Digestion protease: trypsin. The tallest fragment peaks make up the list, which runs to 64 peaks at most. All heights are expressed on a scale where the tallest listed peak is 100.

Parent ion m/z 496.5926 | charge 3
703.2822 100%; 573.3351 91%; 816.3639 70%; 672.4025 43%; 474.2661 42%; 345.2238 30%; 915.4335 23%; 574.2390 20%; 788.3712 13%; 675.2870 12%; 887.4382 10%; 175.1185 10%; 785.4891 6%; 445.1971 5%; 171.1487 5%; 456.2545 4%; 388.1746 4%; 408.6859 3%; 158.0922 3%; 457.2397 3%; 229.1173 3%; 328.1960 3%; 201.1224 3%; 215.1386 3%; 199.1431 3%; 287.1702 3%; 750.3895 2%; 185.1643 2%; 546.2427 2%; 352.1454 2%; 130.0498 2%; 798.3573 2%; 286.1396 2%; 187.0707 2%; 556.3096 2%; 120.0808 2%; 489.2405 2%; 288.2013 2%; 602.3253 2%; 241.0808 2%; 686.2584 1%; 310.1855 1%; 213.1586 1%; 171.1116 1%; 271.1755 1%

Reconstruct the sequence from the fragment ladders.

Charge 3+ and m/z 496.5926 put the neutral mass of the precursor at 1486.756 Da.

y ions, from the C-terminus, starting at water plus a proton (19.018):
y1 175.1185: +156.1007 = R
y2 288.2013: +113.0828 = L/I
y3 345.2238: +57.0225 = G
y4 474.2661: +129.0423 = E
y5 573.3351: +99.0690 = V
y6 672.4025: +99.0674 = V
y7 785.4891: +113.0866 = L/I
From the last y ion to the whole peptide (MH+): 702.27 = a gap, left open

b series, N-terminal residue first, counted from a proton (1.007):
b ion 388.1746: +387.1673 = a gap, left open
b ion 445.1971: +57.0225 = G
b ion 574.2390: +129.0419 = E
b ion 703.2822: +129.0432 = E
b ion 816.3639: +113.0817 = L/I
b ion 915.4335: +99.0696 = V

Together the steps give <gap 387.1673>GEELVVEGLR, with each open stretch written as its mass. Leu and Ile weigh the same, so both are written L.

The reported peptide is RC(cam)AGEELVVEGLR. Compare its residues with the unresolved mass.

387.1673 Da is RC(cam)A, whose residues add up to 387.169.
The whole peptide comes to 1486.756 Da, against 1486.756 measured.

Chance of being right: 99%
Fragment ions:
158.0922 y1-NH3
171.1116 internal GL
171.1487 internal VV-CO
175.1185 y1
185.1643 internal LV-CO
187.0707 internal GE
199.1431 internal VV
201.1224 internal VE-CO
213.1586 internal LV
229.1173 internal VE
271.1755 y2-NH3
286.1396 internal VEG
287.1702 y5²⁺
288.2013 y2
328.1960 y3-NH3
345.2238 y3
352.1454 b6²⁺
388.1746 b3
408.6859 b7²⁺
445.1971 b4
456.2545 y4-H2O
457.2397 y4-NH3
474.2661 y4
546.2427 a5
556.3096 y5-NH3
573.3351 y5
574.2390 b5
672.4025 y6
675.2870 a6
686.2584 b6-NH3
703.2822 b6
785.4891 y7
788.3712 a7
798.3573 b7-H2O
816.3639 b7
887.4382 a8
915.4335 b8